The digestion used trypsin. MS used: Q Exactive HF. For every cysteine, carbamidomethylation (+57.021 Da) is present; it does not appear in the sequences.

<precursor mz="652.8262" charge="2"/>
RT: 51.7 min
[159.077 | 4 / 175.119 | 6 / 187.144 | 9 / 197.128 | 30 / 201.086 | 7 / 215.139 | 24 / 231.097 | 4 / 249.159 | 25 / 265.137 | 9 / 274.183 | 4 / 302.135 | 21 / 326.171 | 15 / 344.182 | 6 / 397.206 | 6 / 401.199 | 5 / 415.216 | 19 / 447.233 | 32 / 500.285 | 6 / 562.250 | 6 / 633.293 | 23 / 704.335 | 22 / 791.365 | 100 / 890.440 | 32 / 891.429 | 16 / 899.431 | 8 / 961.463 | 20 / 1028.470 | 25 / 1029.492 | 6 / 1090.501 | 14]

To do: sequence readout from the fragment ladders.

Precursor (2+) at m/z 652.8262: neutral mass 1303.638 Da.

Reading from the C-terminal end, the y series starts at water plus a proton (19.018):
y1 175.119: +156.101 = R
y(n) 447.233: +272.114 = an unresolved gap
y(n) 562.250: +115.017 = D
y(n) 633.293: +71.043 = A
y(n) 704.335: +71.042 = A
y(n) 791.365: +87.030 = S
y(n) 890.440: +99.075 = V
y(n) 961.463: +71.023 = A
y(n) 1090.501: +129.038 = E
From the last y ion up to MH+: 214.14 = a gap (could be L/I + T, in either order)

From the N-terminus, the b series, with one proton (1.007) as its origin:
b2 215.139: +214.132 = a gap (could be L/I + T, in either order)
b3 344.182: +129.043 = E
b4 415.216: +71.034 = A

Partial sequence: (214.132 Da)EAVSAAD(272.114 Da)R.

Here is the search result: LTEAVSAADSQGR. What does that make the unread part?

LT accounts for the 214.132 gap (calc. 214.132).
SQG accounts for the 272.114 gap (calc. 272.112).
The peptide's calculated mass is 1303.637 Da.

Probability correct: 99%
Assignments: 175.119 -> y(1), 447.233 -> y(4), 562.250 -> y(5), 633.293 -> y(6), 704.335 -> y(7), 791.365 -> y(8), 890.440 -> y(9), 961.463 -> y(10), 1090.501 -> y(11), 215.139 -> b(2), 344.182 -> b(3), 415.216 -> b(4), 197.128 -> b(2)-H2O, 326.171 -> b(3)-H2O, 397.206 -> b(4)-H2O, 187.144 -> a(2), 159.077 -> int SA, 201.086 -> int EA, 231.097 -> int TE, 302.135 -> int TEA